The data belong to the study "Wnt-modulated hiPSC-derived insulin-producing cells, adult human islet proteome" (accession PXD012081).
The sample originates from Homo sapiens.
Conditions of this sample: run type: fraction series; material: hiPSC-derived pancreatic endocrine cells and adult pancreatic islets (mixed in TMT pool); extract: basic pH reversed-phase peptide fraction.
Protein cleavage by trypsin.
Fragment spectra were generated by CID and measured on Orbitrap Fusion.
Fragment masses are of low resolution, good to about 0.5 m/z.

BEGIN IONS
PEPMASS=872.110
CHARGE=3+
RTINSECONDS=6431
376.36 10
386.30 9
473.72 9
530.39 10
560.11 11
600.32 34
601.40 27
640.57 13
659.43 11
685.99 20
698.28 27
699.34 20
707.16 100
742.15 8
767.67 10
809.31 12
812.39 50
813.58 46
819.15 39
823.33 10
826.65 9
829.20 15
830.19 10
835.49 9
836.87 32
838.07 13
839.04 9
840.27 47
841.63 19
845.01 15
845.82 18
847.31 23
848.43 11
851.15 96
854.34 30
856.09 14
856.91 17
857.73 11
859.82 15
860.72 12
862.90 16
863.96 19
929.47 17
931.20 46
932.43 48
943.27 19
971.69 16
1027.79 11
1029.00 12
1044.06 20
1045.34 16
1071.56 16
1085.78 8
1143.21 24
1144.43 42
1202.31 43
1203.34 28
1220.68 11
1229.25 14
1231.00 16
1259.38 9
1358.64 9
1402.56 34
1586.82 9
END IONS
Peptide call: (+42.01)-AEAMDLGK(+229.16)DPNGPTHSSTLFVR (fairly confident, 90%)
Chemical formula: C110[13C]4H181N30[15N]O37S
Monoisotopic mass: 2613.3060 Da
Share of listed intensity explained: 19%
Annotated peaks:
473.72,y(8)++
560.11,b(5)+
685.99,y(17)+++
707.16,y(13)++
809.31,y(7)+
929.47,y(8)-NH3+
943.27,y(15)++
971.69,y(16)++
1085.78,y(18)++
1144.43,y(10)+
1220.68,b(21)++